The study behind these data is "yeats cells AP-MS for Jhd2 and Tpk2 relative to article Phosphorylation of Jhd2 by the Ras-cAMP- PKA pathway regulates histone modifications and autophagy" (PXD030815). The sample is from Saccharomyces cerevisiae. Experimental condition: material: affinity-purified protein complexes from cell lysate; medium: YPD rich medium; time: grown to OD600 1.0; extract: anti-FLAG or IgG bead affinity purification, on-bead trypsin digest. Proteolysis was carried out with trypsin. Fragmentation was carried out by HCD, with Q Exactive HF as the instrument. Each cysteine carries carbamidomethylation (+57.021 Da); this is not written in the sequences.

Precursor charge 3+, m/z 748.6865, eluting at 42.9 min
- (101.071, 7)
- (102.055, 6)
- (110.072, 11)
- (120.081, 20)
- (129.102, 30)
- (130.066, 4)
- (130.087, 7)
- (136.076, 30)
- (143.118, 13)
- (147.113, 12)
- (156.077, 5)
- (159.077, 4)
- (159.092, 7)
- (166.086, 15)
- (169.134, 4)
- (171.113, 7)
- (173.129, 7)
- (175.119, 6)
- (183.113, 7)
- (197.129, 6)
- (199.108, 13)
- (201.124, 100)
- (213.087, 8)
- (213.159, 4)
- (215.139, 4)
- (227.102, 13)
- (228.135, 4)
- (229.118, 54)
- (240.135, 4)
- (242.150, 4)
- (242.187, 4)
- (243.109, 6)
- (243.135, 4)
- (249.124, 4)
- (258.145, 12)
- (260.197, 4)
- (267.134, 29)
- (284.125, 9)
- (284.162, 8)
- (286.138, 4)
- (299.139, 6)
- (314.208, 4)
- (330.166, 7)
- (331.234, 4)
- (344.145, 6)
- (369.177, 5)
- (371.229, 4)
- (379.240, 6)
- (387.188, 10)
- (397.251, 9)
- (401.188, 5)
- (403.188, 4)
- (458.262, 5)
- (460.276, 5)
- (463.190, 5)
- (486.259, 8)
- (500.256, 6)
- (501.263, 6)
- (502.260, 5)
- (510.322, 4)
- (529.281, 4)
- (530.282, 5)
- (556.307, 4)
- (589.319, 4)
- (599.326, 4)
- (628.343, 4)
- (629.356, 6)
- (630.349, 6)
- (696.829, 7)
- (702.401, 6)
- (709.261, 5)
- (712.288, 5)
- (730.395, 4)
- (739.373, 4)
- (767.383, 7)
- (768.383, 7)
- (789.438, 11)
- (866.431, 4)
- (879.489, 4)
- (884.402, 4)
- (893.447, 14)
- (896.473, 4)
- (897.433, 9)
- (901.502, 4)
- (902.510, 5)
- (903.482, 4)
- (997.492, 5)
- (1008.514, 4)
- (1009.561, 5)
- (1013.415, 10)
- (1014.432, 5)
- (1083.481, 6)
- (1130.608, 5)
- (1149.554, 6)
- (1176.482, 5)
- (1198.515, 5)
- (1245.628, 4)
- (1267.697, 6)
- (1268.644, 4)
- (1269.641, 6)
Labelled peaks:
| m/z | ion |
|---|---|
| 147.113 | y1 |
| 260.197 | y2 |
| 331.234 | y3 |
| 460.276 | y4 |
| 589.319 | y5 |
| 702.401 | y6 |
| 789.438 | y7 |
| 1245.628 | y11 |
| 893.447 | y16²⁺ |
| 229.118 | b2 |
| 344.145 | b3 |
| 129.102 | y1-H2O |
| 130.087 | y1-NH3 |
| 242.187 | y2-H2O |
| 314.208 | y3-NH3 |
| 201.124 | a2 |
| 284.125 | internal-PDA |
| 330.166 | internal-SLE |
| 102.055 | immonium E |
Proposed peptides:
  DLDDPDAEKNDNLSLEEALK	secure
PTMs: none
Chemical formula: C93H150N24O40
Monoisotopic mass: 2243.0441 Da
Precursor error: -2.9 ppm
Intensity explained: 35%
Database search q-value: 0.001
Protein match: Sister chromatid cohesion protein PDS5 (PDS5, Q04264)
Residues whose order the peaks leave open: D1-L2, P5-K9, N10-L13